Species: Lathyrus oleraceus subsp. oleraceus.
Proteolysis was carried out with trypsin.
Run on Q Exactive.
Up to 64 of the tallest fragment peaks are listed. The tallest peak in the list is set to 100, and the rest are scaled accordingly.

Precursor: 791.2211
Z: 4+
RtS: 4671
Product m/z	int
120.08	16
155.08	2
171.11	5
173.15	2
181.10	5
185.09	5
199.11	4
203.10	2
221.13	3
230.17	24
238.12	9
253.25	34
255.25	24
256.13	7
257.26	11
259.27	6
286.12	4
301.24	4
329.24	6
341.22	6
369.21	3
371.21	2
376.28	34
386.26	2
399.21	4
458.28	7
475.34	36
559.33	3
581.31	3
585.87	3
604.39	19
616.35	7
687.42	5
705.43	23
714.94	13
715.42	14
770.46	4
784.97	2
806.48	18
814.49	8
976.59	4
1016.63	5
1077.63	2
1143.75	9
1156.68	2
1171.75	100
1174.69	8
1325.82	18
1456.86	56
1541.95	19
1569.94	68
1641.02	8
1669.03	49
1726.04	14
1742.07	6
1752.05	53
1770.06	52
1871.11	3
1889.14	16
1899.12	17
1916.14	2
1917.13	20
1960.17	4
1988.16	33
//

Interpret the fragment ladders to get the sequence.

Given a precursor m/z of 791.2211 and a charge of 4+, the neutral mass equals 3160.855 Da.

The y-ion series, read from the C-terminus, with a start of 19.018 (water plus a proton):
y1 376.28: +357.26 = K(+229.16)
y2 475.34: +99.06 = V
y3 604.39: +129.05 = E
y4 705.43: +101.04 = T
y5 806.48: +101.05 = T
y7 976.59: +170.11 = a gap that could be A + V, or G + L/I
y8 1077.63: +101.04 = T
y9 1174.69: +97.06 = P
How far from the last y ion to MH+? 1987.17 = a gap, left open

With a proton (1.007) as the starting point, the b ladder from the N-terminus reads:
b1 329.24: +328.23 = V with the terminal +229.16
b2 458.28: +129.04 = E
b3 559.33: +101.05 = T
b4 616.35: +57.02 = G
b5 715.42: +99.07 = V
b6 814.49: +99.07 = V
b7 1171.75: +357.26 = K(+229.16)
b9 1325.82: +154.07 = a gap that could be G + P
b10 1456.86: +131.04 = M
b11 1569.94: +113.08 = L/I
b12 1669.03: +99.09 = V
b13 1770.06: +101.03 = T
b14 1917.13: +147.07 = F
b15 1988.16: +71.03 = A

Result: [TMT6plex]-VETGVVK[TMT6plex](154.07 Da)MLVTFAPT(170.11 Da)TTEVK[TMT6plex], incomplete where a mass is shown. Each L may be isoleucine.

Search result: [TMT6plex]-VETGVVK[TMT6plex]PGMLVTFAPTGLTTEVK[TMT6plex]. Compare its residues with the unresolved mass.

154.07 = PG (calculated 154.074)
170.11 = GL (calculated 170.106)
The peptide's calculated mass is 3160.839 Da.

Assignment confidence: 99%
Labelled peaks: b7 = 1171.75 | b11 = 1569.94 | b10 = 1456.86 | b13-H2O = 1752.05 | b13 = 1770.06 | b12 = 1669.03 | y2 = 475.34 | y1 = 376.28 | b15 = 1988.16 | whole tag = 230.17 | y4 = 705.43 | b14 = 1917.13 | y3 = 604.39 | a11 = 1541.95 | y5 = 806.48 | b9 = 1325.82 | b14-H2O = 1899.12 | imm. F = 120.08 | a14 = 1889.14 | b5 = 715.42 | int. PTG-H2O = 238.12 | a7 = 1143.75 | a12 = 1641.02 | y9 = 1174.69 | b6 = 814.49 | int. PTG = 256.13 | b4 = 616.35 | b2 = 458.28 | b1 = 329.24 | a13 = 1742.07 | int. GL = 171.11 | int. PT-H2O = 181.10 | y4-H2O = 687.42 | int. TT-H2O = 185.09 | int. PGML = 399.21 | y7 = 976.59 | int. PGM = 286.12 | a1 = 301.24 | a15 = 1960.17 | int. PT = 199.11 | b3 = 559.33 | int. PTGL = 369.21 | int. TT = 203.10 | int. PG = 155.08 | y8 = 1077.63 | y9-H2O = 1156.68